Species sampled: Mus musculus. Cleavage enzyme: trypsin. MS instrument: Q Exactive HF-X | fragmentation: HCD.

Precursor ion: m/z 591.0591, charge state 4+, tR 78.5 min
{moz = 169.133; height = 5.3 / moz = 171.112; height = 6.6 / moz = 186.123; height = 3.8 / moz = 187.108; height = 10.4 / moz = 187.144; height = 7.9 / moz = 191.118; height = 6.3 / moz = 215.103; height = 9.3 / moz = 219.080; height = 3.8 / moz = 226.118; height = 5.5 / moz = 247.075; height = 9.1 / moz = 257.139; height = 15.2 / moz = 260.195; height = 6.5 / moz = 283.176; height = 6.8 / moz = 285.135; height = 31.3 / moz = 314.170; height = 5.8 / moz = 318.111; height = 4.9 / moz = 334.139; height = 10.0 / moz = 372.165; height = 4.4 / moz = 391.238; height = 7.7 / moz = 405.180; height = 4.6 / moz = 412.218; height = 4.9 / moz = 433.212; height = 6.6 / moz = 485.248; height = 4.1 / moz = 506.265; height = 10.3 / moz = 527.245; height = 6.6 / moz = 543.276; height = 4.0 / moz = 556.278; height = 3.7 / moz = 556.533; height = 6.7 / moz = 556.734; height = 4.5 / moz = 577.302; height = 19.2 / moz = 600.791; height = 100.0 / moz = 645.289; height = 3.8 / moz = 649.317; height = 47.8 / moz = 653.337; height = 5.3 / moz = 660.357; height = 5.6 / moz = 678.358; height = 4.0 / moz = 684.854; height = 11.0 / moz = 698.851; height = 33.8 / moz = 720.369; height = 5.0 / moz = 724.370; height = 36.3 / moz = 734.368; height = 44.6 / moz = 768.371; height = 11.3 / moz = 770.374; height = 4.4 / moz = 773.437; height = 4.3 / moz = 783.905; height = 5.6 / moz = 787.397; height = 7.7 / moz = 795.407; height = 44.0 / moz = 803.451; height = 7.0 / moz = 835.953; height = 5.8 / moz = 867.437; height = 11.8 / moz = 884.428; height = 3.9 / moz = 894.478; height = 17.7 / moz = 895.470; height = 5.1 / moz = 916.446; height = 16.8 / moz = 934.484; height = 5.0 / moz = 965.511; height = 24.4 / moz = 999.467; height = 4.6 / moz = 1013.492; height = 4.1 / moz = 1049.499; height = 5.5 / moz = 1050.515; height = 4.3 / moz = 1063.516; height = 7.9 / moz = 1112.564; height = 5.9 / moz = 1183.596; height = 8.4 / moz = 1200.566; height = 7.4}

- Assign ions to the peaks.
  171.112 internal-VA, 219.080 internal-DM-28, 247.075 internal-DM, 257.139 a2, 260.195 y2, 285.135 b2, 314.170 b6^2, 318.111 internal-ADM, 334.139 internal-FAD, 372.165 b3, 391.238 y3, 433.212 b12^3, 485.248 b4, 506.265 y4, 543.276 b10^2, 577.302 y5, 600.791 b11^2, 649.317 b12^2, 698.851 b13^2, 724.370 y6, 734.368 b14^2, 783.905 b15^2, 795.407 y7, 867.437 b8-17, 894.478 y8, 965.511 y9, 1112.564 y21^2, 1200.566 b11

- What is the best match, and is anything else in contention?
  HFSLAATRSNDPVAVAFADMLK
Certainty: 90%

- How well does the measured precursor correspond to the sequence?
  From the calculated m/z, 591.0560, an error of +5.3 ppm follows.

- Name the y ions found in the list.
  y2, y3, y4, y5, y6, y7, y8, y9 and y21.